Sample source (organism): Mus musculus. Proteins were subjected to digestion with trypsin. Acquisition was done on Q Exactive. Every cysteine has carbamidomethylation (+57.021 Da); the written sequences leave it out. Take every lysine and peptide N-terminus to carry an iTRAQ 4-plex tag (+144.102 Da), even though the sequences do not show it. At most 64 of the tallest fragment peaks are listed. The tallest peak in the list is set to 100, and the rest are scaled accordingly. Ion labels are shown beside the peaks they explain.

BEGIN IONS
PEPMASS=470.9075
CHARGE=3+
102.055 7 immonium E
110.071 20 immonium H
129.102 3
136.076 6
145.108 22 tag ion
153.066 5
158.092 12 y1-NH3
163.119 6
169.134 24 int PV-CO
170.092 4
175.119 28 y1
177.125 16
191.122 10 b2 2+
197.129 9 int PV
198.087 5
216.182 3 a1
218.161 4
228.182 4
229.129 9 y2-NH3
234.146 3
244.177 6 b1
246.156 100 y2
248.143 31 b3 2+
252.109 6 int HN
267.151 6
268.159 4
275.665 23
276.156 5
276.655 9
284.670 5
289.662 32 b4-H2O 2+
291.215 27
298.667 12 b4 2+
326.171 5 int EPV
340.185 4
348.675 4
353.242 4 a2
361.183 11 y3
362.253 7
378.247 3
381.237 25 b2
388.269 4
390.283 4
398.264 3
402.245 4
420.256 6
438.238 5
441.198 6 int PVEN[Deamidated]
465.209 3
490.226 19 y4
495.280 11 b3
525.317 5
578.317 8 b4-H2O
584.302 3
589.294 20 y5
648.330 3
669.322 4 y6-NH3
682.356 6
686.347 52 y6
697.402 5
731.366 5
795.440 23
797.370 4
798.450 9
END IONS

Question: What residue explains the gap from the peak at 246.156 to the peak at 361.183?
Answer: That is a gap of 115.027, so it matches asparagine (N) with deamidation (residue mass 115.027).

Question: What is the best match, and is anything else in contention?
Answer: VHNTEPVEN[Deamidated]AR
Estimated confidence: very high
Other possibilities: n/a